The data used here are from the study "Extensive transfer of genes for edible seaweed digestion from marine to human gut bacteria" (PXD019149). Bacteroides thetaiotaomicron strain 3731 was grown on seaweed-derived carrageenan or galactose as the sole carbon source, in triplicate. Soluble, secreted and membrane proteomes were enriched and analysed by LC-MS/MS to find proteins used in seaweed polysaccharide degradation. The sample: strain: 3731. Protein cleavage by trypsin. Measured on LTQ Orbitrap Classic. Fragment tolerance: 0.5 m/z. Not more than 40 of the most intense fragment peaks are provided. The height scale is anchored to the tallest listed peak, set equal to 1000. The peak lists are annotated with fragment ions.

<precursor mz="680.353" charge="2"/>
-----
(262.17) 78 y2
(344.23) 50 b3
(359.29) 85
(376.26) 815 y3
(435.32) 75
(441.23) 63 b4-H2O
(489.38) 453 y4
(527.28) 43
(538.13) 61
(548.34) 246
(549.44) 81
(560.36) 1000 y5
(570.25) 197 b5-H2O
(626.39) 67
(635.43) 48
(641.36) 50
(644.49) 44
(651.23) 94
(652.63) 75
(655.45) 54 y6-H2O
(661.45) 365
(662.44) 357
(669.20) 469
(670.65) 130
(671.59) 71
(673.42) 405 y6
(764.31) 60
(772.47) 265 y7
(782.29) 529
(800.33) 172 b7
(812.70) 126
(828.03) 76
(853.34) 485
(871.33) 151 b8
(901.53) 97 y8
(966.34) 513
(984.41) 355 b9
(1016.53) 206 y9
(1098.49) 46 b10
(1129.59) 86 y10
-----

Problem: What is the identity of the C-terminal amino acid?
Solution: Residue: lysine (K).

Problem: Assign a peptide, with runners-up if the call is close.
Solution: ETIDEVIALNDK
How sure: 0.99